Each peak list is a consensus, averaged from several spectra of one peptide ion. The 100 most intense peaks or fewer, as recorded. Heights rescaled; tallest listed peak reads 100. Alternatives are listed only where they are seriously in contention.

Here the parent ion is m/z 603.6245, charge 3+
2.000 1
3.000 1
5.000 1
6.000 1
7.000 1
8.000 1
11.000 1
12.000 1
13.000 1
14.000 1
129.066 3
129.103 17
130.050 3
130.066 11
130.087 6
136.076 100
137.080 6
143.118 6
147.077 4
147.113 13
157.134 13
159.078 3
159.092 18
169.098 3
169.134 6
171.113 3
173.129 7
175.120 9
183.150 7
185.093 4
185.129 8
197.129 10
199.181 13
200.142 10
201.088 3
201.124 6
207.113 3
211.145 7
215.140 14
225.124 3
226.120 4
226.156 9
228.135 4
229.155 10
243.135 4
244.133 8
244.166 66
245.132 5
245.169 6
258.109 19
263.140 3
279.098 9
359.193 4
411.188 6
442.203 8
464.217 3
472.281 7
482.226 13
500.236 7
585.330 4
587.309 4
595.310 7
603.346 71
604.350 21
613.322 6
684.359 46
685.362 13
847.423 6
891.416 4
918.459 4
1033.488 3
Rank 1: EIGEALYDAYPDLDPK
Confidence in the match: very strong
Formula: C82H121N17O29 | Intensity explained: 62% | Bonds covered: 12 of 15
Annotated peaks: 129.10 -> y1-18 | 130.09 -> y1-17 | 136.08 -> immonium Y | 137.08 -> immonium Y+i | 143.12 -> internal-IG-28 | 147.11 -> y1 | 157.13 -> internal-AL-28 | 171.11 -> internal-IG | 185.13 -> internal-AL | 201.09 -> internal-EA | 215.14 -> a2 | 225.12 -> b2-18 | 226.16 -> y2-18 | 243.14 -> b2 | 244.17 -> y2 | 245.17 -> y2+i | 258.11 -> internal-GEA | 279.10 -> internal-YD | 359.19 -> y3 | 411.19 -> b4-18 | 472.28 -> y4 | 482.23 -> b5-18 | 500.24 -> b5 | 585.33 -> a6 | 587.31 -> y5 | 595.31 -> b6-18 | 613.32 -> b6 | 684.36 -> y6 | 685.36 -> y6+i | 847.42 -> y7 | 891.42 -> b8 | 918.46 -> y8 | 1033.49 -> y9

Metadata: Sample species: Escherichia coli. Fragmented using HCD.